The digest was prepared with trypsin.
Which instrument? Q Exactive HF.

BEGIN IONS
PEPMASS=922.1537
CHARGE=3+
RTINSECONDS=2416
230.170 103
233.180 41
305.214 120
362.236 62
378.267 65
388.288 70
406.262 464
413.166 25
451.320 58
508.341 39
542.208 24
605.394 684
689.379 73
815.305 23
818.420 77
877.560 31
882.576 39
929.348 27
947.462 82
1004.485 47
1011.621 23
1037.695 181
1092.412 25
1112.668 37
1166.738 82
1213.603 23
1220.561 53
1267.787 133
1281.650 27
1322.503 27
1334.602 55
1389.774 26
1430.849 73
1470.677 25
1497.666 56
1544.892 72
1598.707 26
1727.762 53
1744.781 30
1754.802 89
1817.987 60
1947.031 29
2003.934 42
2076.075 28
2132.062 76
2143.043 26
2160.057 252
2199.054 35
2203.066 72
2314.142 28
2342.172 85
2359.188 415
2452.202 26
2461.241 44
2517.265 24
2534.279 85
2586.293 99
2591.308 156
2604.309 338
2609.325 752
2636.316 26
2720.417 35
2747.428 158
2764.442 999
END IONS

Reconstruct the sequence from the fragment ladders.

A neutral mass of 2763.439 Da follows from the precursor at m/z 922.1537 with charge 3+.

y series | from C-terminus | start H2O + H+ (19.018):
y1 451.320: +432.302 = K(+304.21)
y2 508.341: +57.021 = G
y3 605.394: +97.053 = P
y4 1037.695: +432.301 = K(+304.21)
y5 1166.738: +129.043 = E
y6 1267.787: +101.049 = T
y7 1430.849: +163.062 = Y
y8 1544.892: +114.043 = N
y? 1817.987: +273.095 = possibly C(+57.02) + L/I, or S + W
y? 1947.031: +129.044 = E
y? 2076.075: +129.044 = E
y? 2359.188: +283.113 = possibly P + W
Delta mass, final y ion to intact peptide (MH+): 405.26 = T with the terminal +304.21

b ladder as read from the N-terminus, with a proton (1.007) as the base:
b1 406.262: +405.255 = T with the terminal +304.21
b? 689.379: +283.117 = possibly P + W
b? 818.420: +129.041 = E
b? 947.462: +129.042 = E
b? 1004.485: +57.023 = G
b? 1220.561: +216.076 = possibly D + T, or E + S
b? 1334.602: +114.041 = N
b? 1497.666: +163.064 = Y
b? 1598.707: +101.041 = T
b? 1727.762: +129.055 = E
b? 2160.057: +432.295 = K(+304.21)
b? 2314.142: +154.085 = possibly G + P
Spacing between the final b ion and MH+ minus water: 432.29 = K(+304.21)

These singly charged ions give only part of the sequence: [TMTpro]-T{283.117}EEG{216.076}NYTEK[TMTpro]PGK[TMTpro].

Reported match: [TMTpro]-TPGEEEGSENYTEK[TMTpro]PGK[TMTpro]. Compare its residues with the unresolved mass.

PGE weighs 283.117, for the gap of 283.117.
SE weighs 216.075, for the gap of 216.076.
Whole peptide: calculated 2763.438 Da, measured 2763.439.

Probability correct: 0.99
Fragment matches: cleaved tag = 305.214, a1+ = 378.267, b1+ = 406.262, internal PGEE = 413.166, y1+ = 451.320, y2+ = 508.341, internal PGEEE = 542.208, y3+ = 605.394, b4+ = 689.379, b5+ = 818.420, b6+ = 947.462, b7+ = 1004.485, y4+ = 1037.695, y5+ = 1166.738, b9+ = 1220.561, y6+ = 1267.787, b10+ = 1334.602, y7+ = 1430.849, b11+ = 1497.666, y8+ = 1544.892, b12+ = 1598.707, b13+ = 1727.762, y11+ = 1817.987, y12+ = 1947.031, y13+ = 2076.075, a14+ = 2132.062, b14-NH3+ = 2143.043, b14+ = 2160.057, b16+ = 2314.142, y16-NH3+ = 2342.172, y16+ = 2359.188, precursor+ = 2764.442